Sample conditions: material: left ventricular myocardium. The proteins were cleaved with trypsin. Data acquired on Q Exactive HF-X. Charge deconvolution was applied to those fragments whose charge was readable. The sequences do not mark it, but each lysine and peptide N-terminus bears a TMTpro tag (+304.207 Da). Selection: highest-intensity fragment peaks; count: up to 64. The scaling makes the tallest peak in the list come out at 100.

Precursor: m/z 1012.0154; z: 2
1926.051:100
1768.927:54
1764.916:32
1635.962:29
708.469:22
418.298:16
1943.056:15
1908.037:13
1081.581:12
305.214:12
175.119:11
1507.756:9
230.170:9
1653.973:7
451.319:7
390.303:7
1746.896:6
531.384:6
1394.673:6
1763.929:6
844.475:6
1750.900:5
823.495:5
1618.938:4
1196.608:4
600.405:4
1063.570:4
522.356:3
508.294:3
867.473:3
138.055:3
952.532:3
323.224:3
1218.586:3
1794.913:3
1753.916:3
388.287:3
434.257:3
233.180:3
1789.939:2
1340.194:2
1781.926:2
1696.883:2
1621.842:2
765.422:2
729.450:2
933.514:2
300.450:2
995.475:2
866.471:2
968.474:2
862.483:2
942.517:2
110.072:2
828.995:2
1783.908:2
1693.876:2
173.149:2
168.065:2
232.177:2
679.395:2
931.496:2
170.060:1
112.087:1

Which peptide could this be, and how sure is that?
{"LLS[+79.9663]EDEEDTKR": "99%"}

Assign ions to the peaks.
112.087: imm(R-NH3), 175.119: y1+, 305.214: intact tag, 390.303: a1+, 418.298: b1+, 531.384: b2+, 600.405: b3-H3PO4+, 708.469: y3+, 729.450: b4-H3PO4+, 823.495: y4+, 844.475: b5-H3PO4+, 952.532: y5+, 1063.570: y6-H2O+, 1081.581: y6+, 1196.608: y7+, 1394.673: y9-H3PO4+, 1507.756: y10-H3PO4+

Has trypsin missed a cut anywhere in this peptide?
1 left uncut: after K10.